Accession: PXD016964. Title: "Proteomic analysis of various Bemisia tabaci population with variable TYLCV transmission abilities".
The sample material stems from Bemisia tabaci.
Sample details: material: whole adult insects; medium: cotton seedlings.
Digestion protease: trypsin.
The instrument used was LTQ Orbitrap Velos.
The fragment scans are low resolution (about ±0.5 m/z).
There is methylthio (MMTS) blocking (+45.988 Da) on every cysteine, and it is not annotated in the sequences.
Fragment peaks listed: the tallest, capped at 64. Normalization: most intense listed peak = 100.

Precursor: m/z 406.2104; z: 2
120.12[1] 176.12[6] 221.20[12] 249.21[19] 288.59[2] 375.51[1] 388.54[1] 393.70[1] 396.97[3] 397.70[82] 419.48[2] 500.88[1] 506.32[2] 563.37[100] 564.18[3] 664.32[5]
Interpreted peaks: 563.37 is y5, 664.32 is y6 +T, 249.21 is b2 +FT, 221.20 is a2, 397.70 is prec-H2O²⁺, 564.18 is y5 M+1
Candidates:
#1 FTGSMIR	0.99
Formula: C35H58N10O10S
Error: +0.5 ppm
Matched intensity: 91%
Bonds covered: 2 of 6
From protein: Mitochondrial-processing peptidase subunit beta (BEMITA_LOCUS2702, A0A9P0C9D3)
Taxon: Bemisia tabaci
Order not shown by the fragments: G3-R7